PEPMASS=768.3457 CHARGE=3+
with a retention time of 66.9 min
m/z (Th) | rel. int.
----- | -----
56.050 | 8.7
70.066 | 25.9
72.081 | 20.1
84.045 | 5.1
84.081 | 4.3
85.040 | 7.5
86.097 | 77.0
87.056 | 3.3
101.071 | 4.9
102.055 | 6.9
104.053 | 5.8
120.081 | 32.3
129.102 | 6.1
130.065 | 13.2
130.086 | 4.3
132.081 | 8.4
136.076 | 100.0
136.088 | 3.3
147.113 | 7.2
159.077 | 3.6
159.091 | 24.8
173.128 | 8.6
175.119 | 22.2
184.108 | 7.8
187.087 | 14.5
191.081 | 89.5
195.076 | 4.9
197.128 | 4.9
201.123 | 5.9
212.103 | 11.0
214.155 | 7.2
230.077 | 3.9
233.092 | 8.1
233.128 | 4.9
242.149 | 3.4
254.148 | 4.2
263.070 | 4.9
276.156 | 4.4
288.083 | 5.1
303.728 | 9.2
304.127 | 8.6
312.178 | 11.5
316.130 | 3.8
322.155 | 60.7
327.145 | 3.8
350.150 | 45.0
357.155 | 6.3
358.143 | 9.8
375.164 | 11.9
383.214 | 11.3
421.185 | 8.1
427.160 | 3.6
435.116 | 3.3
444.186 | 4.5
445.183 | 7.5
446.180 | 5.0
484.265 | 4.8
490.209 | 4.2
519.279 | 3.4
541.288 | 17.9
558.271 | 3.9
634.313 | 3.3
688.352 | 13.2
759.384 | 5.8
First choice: YWASLGDDM[Oxidation]FINDAFGTAHR
Estimated confidence: fairly confident
Modified residues: oxidation on M9 | Elemental formula: C103H143N27O32S | Monoisotopic mass: 2302.0113 Da | Error: +1.7 ppm | Explained intensity: 56% | Protein match: Phosphoglycerate kinase (pgk, A0A3F3H4C0) | Location: 142-161 | Residues whose order the peaks leave open: Y1-W2, S4-D13
Ions assigned: 175.119 y1, 312.178 y2, 383.214 y3, 484.265 y4, 541.288 y5, 688.352 y6, 759.384 y7, 350.150 b2, 421.185 b3, 490.209 b4-H2O, 322.155 a2, 159.077 int AS, 173.128 int SL-CO, 201.123 int SL, 230.077 int ND, 263.070 int DM[Oxidation], 288.083 int GDD, 435.116 int GDDM[Oxidation], 86.097 Imm-L/I, 87.056 Imm-N, 104.053 Imm-M, 120.081 Imm-F, 136.076 Imm-Y, 159.091 Imm-W

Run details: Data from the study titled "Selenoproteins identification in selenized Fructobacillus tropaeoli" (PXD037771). Biological source: Fructobacillus tropaeoli. The digesting enzyme was trypsin. How were the spectra acquired? On Q Exactive HF, using HCD.